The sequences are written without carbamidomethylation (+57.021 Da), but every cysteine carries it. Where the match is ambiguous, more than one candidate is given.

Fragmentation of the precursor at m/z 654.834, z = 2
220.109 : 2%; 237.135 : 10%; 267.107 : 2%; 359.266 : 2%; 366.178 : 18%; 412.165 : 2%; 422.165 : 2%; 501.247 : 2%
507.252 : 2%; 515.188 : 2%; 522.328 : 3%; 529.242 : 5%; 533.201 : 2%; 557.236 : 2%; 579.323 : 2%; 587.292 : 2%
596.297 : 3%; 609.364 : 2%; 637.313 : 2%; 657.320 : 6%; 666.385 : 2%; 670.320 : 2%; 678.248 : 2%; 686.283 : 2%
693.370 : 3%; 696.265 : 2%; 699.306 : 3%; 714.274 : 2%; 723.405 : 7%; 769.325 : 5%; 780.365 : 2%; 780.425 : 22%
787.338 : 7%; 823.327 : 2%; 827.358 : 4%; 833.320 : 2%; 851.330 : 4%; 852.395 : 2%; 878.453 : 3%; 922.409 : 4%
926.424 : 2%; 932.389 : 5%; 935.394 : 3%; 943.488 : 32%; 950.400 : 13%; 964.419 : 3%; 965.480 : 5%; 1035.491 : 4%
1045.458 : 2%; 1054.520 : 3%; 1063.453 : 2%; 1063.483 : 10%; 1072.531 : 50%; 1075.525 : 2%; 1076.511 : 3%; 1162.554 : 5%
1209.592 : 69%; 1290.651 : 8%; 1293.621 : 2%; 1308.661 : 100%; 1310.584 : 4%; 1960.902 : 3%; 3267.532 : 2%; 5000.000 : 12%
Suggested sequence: VHEYGGGSYLVK
Est. probability: 0.50
Next best: VHEYGGGSYIVK - 0.50
Peak labels for the first candidate: b2 at 237.135, internal-HE at 267.107, y3 at 359.266, b3 at 366.178, a4 at 501.247, y4 at 522.328, b4 at 529.242, y11-H2O^2+ at 596.297, y5 at 609.364, y6 at 666.385, y7 at 723.405, b8-H2O at 769.325, y8 at 780.425, b8 at 787.338, a9 at 922.409, b9-H2O at 932.389, y9 at 943.488, b9 at 950.400, a10 at 1035.491, y10-H2O at 1054.520, b10 at 1063.483, y10 at 1072.531, b11 at 1162.554, y11 at 1209.592, precursor at 1308.661

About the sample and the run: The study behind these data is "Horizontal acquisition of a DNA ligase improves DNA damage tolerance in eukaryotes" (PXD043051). The biological material was derived from Adineta vaga. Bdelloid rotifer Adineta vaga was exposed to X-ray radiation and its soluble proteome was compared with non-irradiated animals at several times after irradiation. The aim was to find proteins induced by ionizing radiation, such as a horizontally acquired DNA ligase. Sample details: material: whole animal soluble protein extract. Digestion: trypsin. Mass spectrometer: timsTOF Pro.